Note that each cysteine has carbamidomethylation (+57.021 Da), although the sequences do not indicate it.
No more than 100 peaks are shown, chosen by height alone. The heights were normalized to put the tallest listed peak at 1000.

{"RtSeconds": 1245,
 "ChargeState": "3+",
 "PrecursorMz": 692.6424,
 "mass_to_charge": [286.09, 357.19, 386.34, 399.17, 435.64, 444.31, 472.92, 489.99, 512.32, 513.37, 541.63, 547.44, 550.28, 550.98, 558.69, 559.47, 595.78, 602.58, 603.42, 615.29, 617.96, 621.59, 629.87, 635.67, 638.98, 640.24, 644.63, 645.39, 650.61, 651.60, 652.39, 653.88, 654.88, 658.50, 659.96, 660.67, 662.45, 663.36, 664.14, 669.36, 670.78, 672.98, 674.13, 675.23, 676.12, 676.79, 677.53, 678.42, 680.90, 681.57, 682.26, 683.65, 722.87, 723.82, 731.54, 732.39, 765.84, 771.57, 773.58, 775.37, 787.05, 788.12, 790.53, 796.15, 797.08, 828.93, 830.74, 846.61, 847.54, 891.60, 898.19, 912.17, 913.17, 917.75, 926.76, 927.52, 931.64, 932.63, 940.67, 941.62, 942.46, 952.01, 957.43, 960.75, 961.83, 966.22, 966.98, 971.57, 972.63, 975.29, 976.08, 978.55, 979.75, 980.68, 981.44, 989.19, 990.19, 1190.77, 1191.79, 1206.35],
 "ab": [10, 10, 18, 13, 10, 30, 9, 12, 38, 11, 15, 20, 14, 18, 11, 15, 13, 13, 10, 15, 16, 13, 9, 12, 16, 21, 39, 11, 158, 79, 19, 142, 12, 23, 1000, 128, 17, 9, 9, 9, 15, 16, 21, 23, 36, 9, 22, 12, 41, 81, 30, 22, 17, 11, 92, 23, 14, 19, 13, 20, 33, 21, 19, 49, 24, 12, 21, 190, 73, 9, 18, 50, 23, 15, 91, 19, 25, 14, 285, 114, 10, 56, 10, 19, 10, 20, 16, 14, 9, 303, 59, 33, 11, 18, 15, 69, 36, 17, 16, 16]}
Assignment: VPGMTECPSCGEMKLSHR
Probability correct: 0.99
Formula: C83H138N26O28S4 | Monoisotopic mass: 2074.9057 Da | Bond coverage: 9 of 17 | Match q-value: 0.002 | Precursor neutral mass: 2074.905 Da
Ion assignments: 512.32 y4; 513.37 y4 13C; 640.24 y5; 659.96 y17³⁺; 731.54 y12²⁺; 775.37 b7; 796.15 y13²⁺; 846.61 y14²⁺; 912.17 y15²⁺; 940.67 y16²⁺; 989.19 y17²⁺

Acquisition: Origin (species): Bacillus subtilis subsp. subtilis str. 168. The sample: strain: 168 trp+; material: cells (intracellular proteins); extract: Arg-C digest; method: LTQ Orbitrap Elite, CID. The fragments were produced by CID. Fragment masses are of low resolution, good to about 0.5 m/z.